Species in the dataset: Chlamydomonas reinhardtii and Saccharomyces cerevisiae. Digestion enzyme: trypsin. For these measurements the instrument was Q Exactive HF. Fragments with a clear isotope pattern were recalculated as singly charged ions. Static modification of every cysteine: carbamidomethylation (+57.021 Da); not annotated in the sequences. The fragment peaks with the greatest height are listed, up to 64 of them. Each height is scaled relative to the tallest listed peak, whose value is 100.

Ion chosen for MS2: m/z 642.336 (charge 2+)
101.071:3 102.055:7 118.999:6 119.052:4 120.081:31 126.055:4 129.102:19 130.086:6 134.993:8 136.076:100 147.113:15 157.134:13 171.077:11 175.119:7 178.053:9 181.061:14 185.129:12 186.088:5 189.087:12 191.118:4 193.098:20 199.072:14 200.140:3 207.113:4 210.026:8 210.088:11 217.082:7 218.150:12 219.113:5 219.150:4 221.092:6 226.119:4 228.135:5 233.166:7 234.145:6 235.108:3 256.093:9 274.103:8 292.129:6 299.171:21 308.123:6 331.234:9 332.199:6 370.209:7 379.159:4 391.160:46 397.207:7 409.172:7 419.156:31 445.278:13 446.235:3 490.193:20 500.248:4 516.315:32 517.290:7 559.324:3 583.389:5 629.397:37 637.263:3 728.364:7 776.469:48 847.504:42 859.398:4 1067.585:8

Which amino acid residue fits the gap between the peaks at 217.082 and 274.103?
With a residue mass of 57.021, glycine (G) matches the gap of 57.021.

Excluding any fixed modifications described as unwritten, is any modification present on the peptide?
No, nothing to report.

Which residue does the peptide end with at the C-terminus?
Lysine, written K.

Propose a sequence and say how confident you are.
ESGYAFIANLAK (secure)

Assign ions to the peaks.
102.06 a1; 120.08 F immonium; 129.10 y1-H2O; 130.09 y1-NH3; 136.08 Y immonium; 147.11 y1; 157.13 int. IA-CO; 185.13 int. IA; 186.09 int. AN; 189.09 a2; 191.12 int. AF-CO; 193.10 int. GY-CO; 199.07 b2-H2O; 200.14 y2-H2O; 207.11 int. YA-CO; 217.08 b2; 218.15 y2; 219.11 int. AF; 221.09 int. GY; 228.14 int. NL; 235.11 int. YA; 256.09 b3-H2O; 274.10 b3; 292.13 int. GYA; 299.17 int. IAN; 308.12 int. SGY; 331.23 y3; 332.20 int. AFI; 370.21 int. ANLA; 379.16 int. SGYA; 419.16 b4-H2O; 445.28 y4; 490.19 b5-H2O; 516.32 y5; 629.40 y6; 637.26 b6-H2O; 776.47 y7; 847.50 y8; 1067.59 y10

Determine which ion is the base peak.
The ion at m/z 136.076 is Y immonium, corresponding to the immonium ion of tyrosine.